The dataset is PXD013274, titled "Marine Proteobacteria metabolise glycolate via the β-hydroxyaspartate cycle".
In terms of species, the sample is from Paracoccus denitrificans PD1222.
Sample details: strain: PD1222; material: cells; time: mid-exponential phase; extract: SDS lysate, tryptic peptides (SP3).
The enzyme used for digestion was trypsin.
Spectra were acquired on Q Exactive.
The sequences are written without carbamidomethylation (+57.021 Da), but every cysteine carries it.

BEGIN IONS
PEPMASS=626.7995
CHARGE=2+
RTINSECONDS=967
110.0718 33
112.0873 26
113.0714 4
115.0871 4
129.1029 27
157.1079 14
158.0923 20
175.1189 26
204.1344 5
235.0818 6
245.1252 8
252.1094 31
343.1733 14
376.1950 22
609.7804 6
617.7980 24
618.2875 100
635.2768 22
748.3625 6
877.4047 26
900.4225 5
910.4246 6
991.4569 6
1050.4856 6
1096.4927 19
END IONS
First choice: RGEYELENSR [secure]
Modifications: none | Elemental formula: C51H81N17O20 | Matched intensity: 72% | Measured neutral mass: 1251.584 Da
Peak identities:
- 112.0873: immonium R-17
- 157.1079: y1-18
- 158.0923: y1-17
- 175.1189: y1
- 245.1252: y2-17
- 343.1733: b3
- 376.1950: y3
- 617.7980: parent-18^2
- 618.2875: parent-17^2
- 635.2768: b5
- 748.3625: b6
- 877.4047: b7
- 910.4246: y7
- 991.4569: b8
- 1096.4927: y9